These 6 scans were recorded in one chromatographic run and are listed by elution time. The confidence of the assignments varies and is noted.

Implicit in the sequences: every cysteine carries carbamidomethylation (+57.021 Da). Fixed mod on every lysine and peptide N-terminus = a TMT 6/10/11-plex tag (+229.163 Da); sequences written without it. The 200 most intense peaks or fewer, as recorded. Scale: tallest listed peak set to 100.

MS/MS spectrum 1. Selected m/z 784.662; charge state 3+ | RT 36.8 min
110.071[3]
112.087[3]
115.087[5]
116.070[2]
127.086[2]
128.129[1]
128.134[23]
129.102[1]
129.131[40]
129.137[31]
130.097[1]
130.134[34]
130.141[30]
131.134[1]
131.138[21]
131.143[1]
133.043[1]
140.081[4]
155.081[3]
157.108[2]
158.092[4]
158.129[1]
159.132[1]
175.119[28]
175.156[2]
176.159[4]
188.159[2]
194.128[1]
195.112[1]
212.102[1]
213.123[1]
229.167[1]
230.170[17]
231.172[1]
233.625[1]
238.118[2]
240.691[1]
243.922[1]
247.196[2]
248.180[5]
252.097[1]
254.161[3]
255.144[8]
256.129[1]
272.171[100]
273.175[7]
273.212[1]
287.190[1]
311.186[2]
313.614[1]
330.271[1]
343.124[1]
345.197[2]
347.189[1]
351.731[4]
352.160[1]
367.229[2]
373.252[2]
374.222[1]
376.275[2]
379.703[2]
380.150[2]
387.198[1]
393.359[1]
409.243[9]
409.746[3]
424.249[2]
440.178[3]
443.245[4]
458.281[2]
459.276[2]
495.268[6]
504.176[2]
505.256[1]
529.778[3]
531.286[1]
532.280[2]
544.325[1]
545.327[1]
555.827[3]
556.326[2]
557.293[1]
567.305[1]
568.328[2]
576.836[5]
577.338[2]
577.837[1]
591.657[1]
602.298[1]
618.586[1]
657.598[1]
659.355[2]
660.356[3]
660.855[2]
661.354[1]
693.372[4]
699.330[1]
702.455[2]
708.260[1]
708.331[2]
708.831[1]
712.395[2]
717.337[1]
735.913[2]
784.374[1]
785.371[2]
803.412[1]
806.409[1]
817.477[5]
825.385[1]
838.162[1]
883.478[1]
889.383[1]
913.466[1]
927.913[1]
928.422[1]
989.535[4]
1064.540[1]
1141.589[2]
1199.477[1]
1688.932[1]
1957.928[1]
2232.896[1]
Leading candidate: KDDGDS[Phospho]M[Oxidation]CGGPGM[Oxidation]SDPR
Match confidence: high
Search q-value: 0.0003
Matched peaks:
175.119 → y1
272.171 → y2
387.198 → y3
889.383 → y9
702.455 → b2
351.731 → b2²⁺
817.477 → b3
409.243 → b3²⁺
989.535 → b5
495.268 → b5²⁺
157.108 → y1-H2O
158.092 → y1-NH3
254.161 → y2-H2O
255.144 → y2-NH3
825.385 → y9-CH4SO
529.778 → b6-H3PO4²⁺
127.086 → int GP-CO
155.081 → int GP
212.102 → int GGP
504.176 → int PGM[Oxidation]SD
112.087 → R-NH3 immonium
133.043 → C(cam) immonium
230.170 → cleaved tag
128.129 → tag reporter
128.134 → tag reporter
129.131 → tag reporter
129.137 → tag reporter
130.134 → tag reporter
130.141 → tag reporter
131.134 → tag reporter
131.138 → tag reporter
131.143 → tag reporter
231.172 → cleaved tag+i
273.175 → y2+i
409.746 → b3²⁺+i

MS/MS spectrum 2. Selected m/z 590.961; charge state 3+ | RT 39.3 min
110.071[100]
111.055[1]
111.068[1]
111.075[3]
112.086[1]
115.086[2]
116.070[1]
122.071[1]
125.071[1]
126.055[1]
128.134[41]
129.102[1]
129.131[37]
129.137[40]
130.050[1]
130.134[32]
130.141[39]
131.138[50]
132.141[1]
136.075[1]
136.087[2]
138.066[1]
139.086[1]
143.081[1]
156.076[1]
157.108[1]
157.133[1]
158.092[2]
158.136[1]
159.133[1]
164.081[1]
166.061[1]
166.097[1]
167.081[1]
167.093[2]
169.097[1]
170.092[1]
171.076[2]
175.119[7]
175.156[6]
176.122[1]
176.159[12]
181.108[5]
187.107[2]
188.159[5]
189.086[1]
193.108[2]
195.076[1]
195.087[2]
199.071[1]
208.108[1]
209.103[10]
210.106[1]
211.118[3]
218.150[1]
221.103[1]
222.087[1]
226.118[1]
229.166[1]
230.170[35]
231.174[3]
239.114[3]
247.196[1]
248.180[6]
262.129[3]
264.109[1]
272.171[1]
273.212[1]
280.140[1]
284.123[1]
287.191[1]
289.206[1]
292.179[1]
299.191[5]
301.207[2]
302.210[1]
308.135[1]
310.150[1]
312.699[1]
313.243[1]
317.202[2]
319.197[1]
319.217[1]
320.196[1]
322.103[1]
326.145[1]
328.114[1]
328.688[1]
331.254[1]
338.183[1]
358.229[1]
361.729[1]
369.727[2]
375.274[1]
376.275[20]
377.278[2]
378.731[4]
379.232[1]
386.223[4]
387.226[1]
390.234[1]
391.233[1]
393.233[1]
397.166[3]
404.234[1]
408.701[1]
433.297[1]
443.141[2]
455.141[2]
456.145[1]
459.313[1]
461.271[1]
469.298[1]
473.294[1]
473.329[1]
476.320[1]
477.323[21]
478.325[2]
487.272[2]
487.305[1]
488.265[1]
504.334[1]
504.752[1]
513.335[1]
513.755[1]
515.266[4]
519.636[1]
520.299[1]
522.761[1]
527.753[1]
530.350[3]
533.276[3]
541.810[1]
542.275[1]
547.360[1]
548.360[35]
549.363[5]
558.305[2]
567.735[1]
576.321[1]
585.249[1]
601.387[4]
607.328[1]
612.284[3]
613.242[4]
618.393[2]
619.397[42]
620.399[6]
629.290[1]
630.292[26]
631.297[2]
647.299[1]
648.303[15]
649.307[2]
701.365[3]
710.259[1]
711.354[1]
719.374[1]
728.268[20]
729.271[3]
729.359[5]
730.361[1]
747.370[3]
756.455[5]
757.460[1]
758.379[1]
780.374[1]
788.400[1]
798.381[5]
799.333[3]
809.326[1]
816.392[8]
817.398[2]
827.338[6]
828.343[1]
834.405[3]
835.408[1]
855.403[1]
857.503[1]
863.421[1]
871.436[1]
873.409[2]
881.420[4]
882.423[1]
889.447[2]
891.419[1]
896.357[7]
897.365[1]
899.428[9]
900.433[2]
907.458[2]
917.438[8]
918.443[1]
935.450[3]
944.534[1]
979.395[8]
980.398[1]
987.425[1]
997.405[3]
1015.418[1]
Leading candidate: SS[Phospho]EDVSTHAATK
Match confidence: low
Other contenders: S[Phospho]SEDVSTHAATK (low)
Same sequence; the site is what is uncertain.
Matched peaks, assuming the first:
376.275 → y1
477.323 → y2
548.360 → y3
619.397 → y4
756.455 → y5
378.731 → y5²⁺
857.503 → y6
944.534 → y7
317.202 → b1
613.242 → b3
728.268 → b4
827.338 → b5
1015.418 → b7
459.313 → y2-H2O
530.350 → y3-H2O
601.387 → y4-H2O
369.727 → y5-H2O²⁺
386.223 → b2-H3PO4
515.266 → b3-H3PO4
630.292 → b4-H3PO4
710.259 → b4-H2O
729.359 → b5-H3PO4
809.326 → b5-H2O
816.392 → b6-H3PO4
896.357 → b6-H2O
917.438 → b7-H3PO4
997.405 → b7-H2O
527.753 → b8-H3PO4²⁺
567.735 → b8-H2O²⁺
289.206 → a1
585.249 → a3
987.425 → a7
558.305 → precursor-H3PO4³⁺
115.086 → int AA-CO
143.081 → int AA
169.097 → int VS-H2O
171.076 → int ST-H2O
181.108 → int HA-CO
187.107 → int VS
189.086 → int ST
209.103 → int HA
211.118 → int TH-CO
221.103 → int TH-H2O
239.114 → int TH
280.140 → int HAA
308.135 → int STH-H2O
310.150 → int THA
326.145 → int STH
110.071 → H immonium
230.170 → cleaved tag
128.134 → tag reporter
129.131 → tag reporter
129.137 → tag reporter
130.134 → tag reporter
130.141 → tag reporter
131.138 → tag reporter
111.075 → H immonium+i
132.141 → tag reporter+i
210.106 → int HA+i
231.174 → cleaved tag+i
377.278 → y1+i
379.232 → y5²⁺+i
387.226 → b2-H3PO4+i
478.325 → y2+i
549.363 → y3+i
620.399 → y4+i
631.297 → b4-H3PO4+i
729.271 → b4+i
730.361 → b5-H3PO4+i
757.460 → y5+i
817.398 → b6-H3PO4+i
828.343 → b5+i
897.365 → b6-H2O+i
918.443 → b7-H3PO4+i

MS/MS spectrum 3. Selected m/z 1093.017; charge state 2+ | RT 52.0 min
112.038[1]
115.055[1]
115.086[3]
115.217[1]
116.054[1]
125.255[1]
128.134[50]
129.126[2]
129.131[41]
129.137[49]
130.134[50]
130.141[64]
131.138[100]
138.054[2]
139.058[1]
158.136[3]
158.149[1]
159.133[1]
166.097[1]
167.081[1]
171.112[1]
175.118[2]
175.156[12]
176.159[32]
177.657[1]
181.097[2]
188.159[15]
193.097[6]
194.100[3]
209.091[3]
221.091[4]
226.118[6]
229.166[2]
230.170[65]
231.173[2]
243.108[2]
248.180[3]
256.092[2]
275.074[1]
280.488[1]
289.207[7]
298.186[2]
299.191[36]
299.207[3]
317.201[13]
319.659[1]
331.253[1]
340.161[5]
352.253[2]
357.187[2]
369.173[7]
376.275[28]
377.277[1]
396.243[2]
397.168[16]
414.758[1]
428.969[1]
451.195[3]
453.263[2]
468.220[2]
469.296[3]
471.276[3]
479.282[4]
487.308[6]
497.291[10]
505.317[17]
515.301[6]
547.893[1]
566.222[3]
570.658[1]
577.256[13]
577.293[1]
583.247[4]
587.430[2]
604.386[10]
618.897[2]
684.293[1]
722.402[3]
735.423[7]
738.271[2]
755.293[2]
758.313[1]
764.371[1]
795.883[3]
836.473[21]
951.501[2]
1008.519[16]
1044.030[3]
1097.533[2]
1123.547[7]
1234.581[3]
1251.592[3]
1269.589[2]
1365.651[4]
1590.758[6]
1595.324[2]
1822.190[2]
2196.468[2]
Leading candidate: S[Phospho]PTPQNQDGDTMVEK
Match confidence: high
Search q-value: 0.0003
Matched peaks:
376.275 → y1
505.317 → y2
604.386 → y3
735.423 → y4
836.473 → y5
951.501 → y6
1008.519 → y7
1123.547 → y8
1365.651 → y10
1590.758 → y12
795.883 → y12²⁺
397.168 → b1
487.308 → y2-H2O
1234.581 → y9-NH3
396.243 → b2-H3PO4
497.291 → b3-H3PO4
577.256 → b3-H2O
722.402 → b5-H3PO4
369.173 → a1
1044.030 → precursor-H3PO4²⁺
340.161 → int PQN
468.220 → int PQNQ
583.247 → int PQNQD
230.170 → cleaved tag
128.134 → tag reporter
129.126 → tag reporter
129.131 → tag reporter
129.137 → tag reporter
130.134 → tag reporter
130.141 → tag reporter
131.138 → tag reporter
231.173 → cleaved tag+i
377.277 → y1+i

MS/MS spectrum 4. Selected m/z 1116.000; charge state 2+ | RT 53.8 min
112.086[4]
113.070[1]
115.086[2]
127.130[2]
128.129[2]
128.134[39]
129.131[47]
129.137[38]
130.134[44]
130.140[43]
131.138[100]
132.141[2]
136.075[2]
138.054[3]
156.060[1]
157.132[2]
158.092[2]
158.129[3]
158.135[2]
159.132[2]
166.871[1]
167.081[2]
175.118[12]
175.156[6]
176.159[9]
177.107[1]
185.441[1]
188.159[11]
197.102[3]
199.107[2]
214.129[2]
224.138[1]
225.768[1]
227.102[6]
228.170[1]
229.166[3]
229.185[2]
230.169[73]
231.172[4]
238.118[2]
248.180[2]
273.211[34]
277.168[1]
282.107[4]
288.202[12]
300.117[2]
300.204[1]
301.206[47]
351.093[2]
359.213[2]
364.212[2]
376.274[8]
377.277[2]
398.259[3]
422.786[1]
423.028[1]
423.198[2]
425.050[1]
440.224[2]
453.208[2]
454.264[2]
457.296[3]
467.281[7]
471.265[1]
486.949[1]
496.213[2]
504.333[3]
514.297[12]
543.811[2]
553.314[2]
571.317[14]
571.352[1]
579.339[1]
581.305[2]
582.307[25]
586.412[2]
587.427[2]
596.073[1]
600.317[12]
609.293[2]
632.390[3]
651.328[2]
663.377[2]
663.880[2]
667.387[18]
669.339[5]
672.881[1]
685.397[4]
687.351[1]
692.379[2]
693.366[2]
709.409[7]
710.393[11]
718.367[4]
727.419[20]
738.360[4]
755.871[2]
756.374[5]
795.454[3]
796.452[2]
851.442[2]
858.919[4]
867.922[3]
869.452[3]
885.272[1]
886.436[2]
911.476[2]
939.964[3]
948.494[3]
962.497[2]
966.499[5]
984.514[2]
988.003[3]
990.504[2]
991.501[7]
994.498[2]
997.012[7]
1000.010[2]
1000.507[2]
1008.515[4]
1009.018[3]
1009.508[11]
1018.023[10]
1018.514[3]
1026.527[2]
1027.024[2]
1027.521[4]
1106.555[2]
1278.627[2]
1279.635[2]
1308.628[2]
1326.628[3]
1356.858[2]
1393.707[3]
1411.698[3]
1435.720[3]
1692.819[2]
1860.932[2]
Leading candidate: APSDS[Phospho]SLGT[Phospho]PSDGRPELR
Match confidence: low
Other contenders: APSDSS[Phospho]LGT[Phospho]PSDGRPELR (very low); APSDSSLGT[Phospho]PS[Phospho]DGRPELR (very low); APS[Phospho]DSSLGT[Phospho]PSDGRPELR (very low)
Same sequence; the site is what is uncertain.
Matched peaks, assuming the first:
175.118 → y1
288.202 → y2
514.297 → y4
727.419 → y6
1026.527 → y9
301.206 → b1
398.259 → b2
600.317 → b4
158.092 → y1-NH3
709.409 → y6-H2O
710.393 → y6-NH3
1008.515 → y9-H2O
1009.508 → y9-NH3
467.281 → b3-H2O
582.307 → b4-H2O
669.339 → b5-H3PO4
756.374 → b6-H3PO4
869.452 → b7-H3PO4
273.211 → a1
457.296 → a3
199.107 → int PE-CO
214.129 → int GR
227.102 → int PE
282.107 → int PSD-H2O
300.117 → int PSD
440.224 → int GRPE
112.086 → R-NH3 immonium
230.169 → cleaved tag
127.130 → tag reporter
128.129 → tag reporter
128.134 → tag reporter
129.131 → tag reporter
129.137 → tag reporter
130.134 → tag reporter
130.140 → tag reporter
131.138 → tag reporter
132.141 → tag reporter+i
231.172 → cleaved tag+i

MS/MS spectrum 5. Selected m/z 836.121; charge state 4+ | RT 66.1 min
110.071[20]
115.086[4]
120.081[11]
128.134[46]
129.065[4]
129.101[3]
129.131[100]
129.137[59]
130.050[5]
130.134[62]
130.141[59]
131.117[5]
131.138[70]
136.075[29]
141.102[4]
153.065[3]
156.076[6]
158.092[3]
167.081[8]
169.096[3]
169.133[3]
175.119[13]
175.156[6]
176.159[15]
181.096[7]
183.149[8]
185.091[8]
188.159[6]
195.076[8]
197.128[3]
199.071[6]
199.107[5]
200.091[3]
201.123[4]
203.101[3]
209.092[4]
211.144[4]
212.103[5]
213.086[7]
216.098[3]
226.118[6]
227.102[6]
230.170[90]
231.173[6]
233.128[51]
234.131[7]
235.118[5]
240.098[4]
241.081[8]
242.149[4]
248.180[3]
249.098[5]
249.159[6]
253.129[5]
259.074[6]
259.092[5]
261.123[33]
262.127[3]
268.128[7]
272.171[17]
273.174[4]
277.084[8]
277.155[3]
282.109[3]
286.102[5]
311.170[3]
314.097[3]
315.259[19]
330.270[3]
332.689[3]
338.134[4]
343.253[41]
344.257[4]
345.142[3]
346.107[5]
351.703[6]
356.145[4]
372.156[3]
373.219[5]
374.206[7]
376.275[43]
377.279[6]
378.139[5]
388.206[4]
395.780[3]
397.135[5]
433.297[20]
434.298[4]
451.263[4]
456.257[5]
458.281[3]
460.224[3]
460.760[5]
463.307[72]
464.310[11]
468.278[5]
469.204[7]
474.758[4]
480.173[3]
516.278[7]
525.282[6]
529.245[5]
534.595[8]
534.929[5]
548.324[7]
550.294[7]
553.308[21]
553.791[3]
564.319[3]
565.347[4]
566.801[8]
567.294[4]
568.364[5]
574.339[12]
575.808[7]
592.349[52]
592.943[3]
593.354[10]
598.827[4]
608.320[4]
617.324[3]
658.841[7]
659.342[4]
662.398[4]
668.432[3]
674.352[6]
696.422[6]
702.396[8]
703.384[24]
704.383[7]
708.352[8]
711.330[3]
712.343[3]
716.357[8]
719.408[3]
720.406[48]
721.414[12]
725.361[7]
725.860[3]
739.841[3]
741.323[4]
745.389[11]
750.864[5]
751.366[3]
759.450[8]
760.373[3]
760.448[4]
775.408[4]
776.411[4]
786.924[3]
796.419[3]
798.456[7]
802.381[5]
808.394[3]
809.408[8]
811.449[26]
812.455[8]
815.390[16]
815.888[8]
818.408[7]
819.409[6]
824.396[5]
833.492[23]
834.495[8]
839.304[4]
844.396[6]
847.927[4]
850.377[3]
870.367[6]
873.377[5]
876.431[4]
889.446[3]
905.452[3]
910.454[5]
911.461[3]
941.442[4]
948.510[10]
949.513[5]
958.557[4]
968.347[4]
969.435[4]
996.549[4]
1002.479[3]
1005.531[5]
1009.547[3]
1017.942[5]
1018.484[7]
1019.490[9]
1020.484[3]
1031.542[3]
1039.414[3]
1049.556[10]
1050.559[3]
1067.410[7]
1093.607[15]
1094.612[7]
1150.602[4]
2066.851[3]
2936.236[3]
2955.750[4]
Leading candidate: LPQQDHTT[Phospho]TTDS[Phospho]EM[Oxidation]EEPYLQESK
Match confidence: low
Other contenders: LPQQDHTTTT[Phospho]DS[Phospho]EM[Oxidation]EEPYLQESK (very low); LPQQDHTTT[Phospho]TDS[Phospho]EM[Oxidation]EEPYLQESK (very low); LPQQDHT[Phospho]TTTDS[Phospho]EM[Oxidation]EEPYLQESK (very low)
Same sequence; the site is what is uncertain.
Matched peaks, assuming the first:
376.275 → y1
463.307 → y2
592.349 → y3
720.406 → y4
833.492 → y5
996.549 → y6
1093.607 → y7
343.253 → b1
568.364 → b3
696.422 → b4
811.449 → b5
948.510 → b6
474.758 → b6²⁺
1049.556 → b7
525.282 → b7²⁺
574.339 → y3-H2O
702.396 → y4-H2O
703.384 → y4-NH3
351.703 → y4-H2O²⁺
1031.542 → b7-H2O
516.278 → b7-H2O²⁺
566.801 → b8-H3PO4²⁺
617.324 → b9-H3PO4²⁺
725.361 → b11-H3PO4²⁺
873.377 → b13-H3PO4²⁺
315.259 → a1
668.432 → a4
185.091 → int TT-H2O
199.107 → int EP-CO
203.101 → int TT
209.092 → int EP-H2O
226.118 → int PQ
227.102 → int EP
233.128 → int PY-CO
241.081 → int EE-H2O
242.149 → int LQ
249.159 → int YL-CO
259.074 → int EM[Oxidation]-H2O
259.092 → int EE
261.123 → int PY
277.084 → int EM[Oxidation]
277.155 → int YL
338.134 → int EEP-H2O
345.142 → int QES
356.145 → int EEP
374.206 → int PYL
469.204 → int PQQD
110.071 → H immonium
136.075 → Y immonium
230.170 → cleaved tag
128.134 → tag reporter
129.131 → tag reporter
129.137 → tag reporter
130.134 → tag reporter
130.141 → tag reporter
131.138 → tag reporter
231.173 → cleaved tag+i
234.131 → int PY-CO+i
262.127 → int PY+i
344.257 → b1+i
377.279 → y1+i
464.310 → y2+i
593.354 → y3+i
704.383 → y4-NH3+i
721.414 → y4+i
725.860 → b11-H3PO4²⁺+i
812.455 → b5+i
834.495 → y5+i
949.513 → b6+i
1050.559 → b7+i
1094.612 → y7+i

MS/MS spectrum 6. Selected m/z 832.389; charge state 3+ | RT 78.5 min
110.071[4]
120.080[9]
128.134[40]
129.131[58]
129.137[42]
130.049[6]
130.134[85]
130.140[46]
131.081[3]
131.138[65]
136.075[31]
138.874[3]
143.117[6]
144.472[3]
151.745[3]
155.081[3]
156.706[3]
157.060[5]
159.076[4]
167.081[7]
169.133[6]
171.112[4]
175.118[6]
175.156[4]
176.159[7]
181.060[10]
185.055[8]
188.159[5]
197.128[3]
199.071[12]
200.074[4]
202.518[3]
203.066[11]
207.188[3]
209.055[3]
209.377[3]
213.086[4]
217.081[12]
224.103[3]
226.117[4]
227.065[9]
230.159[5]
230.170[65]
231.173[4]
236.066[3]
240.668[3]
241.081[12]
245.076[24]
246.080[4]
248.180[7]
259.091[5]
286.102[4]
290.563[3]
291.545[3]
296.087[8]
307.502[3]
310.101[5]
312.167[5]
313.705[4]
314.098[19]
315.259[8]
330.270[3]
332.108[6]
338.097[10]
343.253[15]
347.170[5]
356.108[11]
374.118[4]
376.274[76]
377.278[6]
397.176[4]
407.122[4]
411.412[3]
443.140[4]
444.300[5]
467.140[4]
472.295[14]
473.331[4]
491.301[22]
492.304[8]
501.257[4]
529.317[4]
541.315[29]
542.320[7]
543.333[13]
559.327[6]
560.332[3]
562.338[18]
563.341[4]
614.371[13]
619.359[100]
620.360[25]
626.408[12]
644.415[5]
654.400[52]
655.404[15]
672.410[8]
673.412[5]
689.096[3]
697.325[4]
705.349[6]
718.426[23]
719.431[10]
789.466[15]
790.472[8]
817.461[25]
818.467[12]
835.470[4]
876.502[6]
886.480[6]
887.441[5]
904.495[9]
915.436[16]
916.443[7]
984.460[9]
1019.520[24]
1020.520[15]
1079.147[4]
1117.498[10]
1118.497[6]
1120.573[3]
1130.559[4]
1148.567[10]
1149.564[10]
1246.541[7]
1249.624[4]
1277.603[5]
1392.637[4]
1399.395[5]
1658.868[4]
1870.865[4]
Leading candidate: LES[Phospho]LYSDEEDESAVGADK
Match confidence: fairly high
Other contenders: LESLYS[Phospho]DEEDESAVGADK (very low)
Same sequence; the site is what is uncertain.
Matched peaks, assuming the first:
376.274 → y1
491.301 → y2
562.338 → y3
619.359 → y4
718.426 → y5
789.466 → y6
876.502 → y7
1120.573 → y9
343.253 → b1
472.295 → b2
915.436 → b5
1117.498 → b7
1246.541 → b8
541.315 → b3-H3PO4
654.400 → b4-H3PO4
817.461 → b5-H3PO4
904.495 → b6-H3PO4
984.460 → b6-H2O
1019.520 → b7-H3PO4
1148.567 → b8-H3PO4
1277.603 → b9-H3PO4
1392.637 → b10-H3PO4
315.259 → a1
444.300 → a2
887.441 → a5
131.081 → int SA-CO
143.117 → int AV-CO
159.076 → int SA
171.112 → int AV
185.055 → int SD-H2O
199.071 → int ES-H2O
203.066 → int SD
217.081 → int ES
227.065 → int DE-H2O
241.081 → int EE-H2O
245.076 → int DE
259.091 → int EE
314.098 → int SDE-H2O
332.108 → int SDE
356.108 → int DEE-H2O
374.118 → int DEE
136.075 → Y immonium
230.170 → cleaved tag
128.134 → tag reporter
129.131 → tag reporter
129.137 → tag reporter
130.134 → tag reporter
130.140 → tag reporter
131.138 → tag reporter
200.074 → int ES-H2O+i
231.173 → cleaved tag+i
246.080 → int DE+i
377.278 → y1+i
492.304 → y2+i
542.320 → b3-H3PO4+i
563.341 → y3+i
620.360 → y4+i
655.404 → b4-H3PO4+i
719.431 → y5+i
790.472 → y6+i
818.467 → b5-H3PO4+i
916.443 → b5+i
1020.520 → b7-H3PO4+i
1118.497 → b7+i
1149.564 → b8-H3PO4+i

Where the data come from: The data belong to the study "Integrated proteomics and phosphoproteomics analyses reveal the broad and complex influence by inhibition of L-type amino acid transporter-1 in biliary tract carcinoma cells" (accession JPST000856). Sample species: Homo sapiens. The sample: strain: KKU-100; material: biliary tract cancer cells; extract: IMAC phosphopeptide enrichment. The peptides come from proteins digested with trypsin. Instrument = Q Exactive.